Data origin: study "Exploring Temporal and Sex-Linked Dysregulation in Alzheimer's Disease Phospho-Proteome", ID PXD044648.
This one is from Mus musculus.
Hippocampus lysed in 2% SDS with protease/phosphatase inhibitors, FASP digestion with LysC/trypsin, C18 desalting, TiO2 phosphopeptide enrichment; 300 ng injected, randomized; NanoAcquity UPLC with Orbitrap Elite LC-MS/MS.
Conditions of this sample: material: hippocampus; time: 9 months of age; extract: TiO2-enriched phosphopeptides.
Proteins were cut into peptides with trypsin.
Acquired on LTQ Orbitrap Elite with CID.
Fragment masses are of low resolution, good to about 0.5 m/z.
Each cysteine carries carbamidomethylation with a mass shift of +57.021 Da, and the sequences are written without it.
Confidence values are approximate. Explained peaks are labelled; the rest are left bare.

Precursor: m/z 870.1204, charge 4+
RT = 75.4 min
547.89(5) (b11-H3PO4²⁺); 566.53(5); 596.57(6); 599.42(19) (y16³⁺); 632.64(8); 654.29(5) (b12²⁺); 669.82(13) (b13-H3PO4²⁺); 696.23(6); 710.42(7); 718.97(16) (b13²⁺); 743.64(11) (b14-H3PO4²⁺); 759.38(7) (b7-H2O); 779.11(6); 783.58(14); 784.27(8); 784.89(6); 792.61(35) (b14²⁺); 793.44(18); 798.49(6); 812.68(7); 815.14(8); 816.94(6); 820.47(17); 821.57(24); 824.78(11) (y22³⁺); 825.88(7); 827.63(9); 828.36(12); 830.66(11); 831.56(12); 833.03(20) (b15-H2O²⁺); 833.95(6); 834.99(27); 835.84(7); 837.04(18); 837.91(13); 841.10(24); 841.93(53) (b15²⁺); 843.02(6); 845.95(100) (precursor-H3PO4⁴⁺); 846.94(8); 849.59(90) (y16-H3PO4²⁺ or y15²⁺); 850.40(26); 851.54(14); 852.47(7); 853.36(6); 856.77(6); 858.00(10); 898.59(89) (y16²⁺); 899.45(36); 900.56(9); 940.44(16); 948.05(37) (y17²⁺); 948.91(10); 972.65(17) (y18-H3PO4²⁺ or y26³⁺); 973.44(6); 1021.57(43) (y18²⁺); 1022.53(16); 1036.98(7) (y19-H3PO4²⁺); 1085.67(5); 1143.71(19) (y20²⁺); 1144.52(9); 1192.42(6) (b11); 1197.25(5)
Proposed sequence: VKAS(+79.97)PITNDGEDEFVPSDGLDKDEYAFS(+79.97)SGK - 25%; VKAS(+79.97)PITNDGEDEFVPSDGLDKDEYAFSS(+79.97)GK - 25%; VKAS(+79.97)PITNDGEDEFVPS(+79.97)DGLDKDEYAFSSGK - 15%; VKAS(+79.97)PITNDGEDEFVPSDGLDKDEY(+79.97)AFSSGK - 10%
The fragments leave the site open.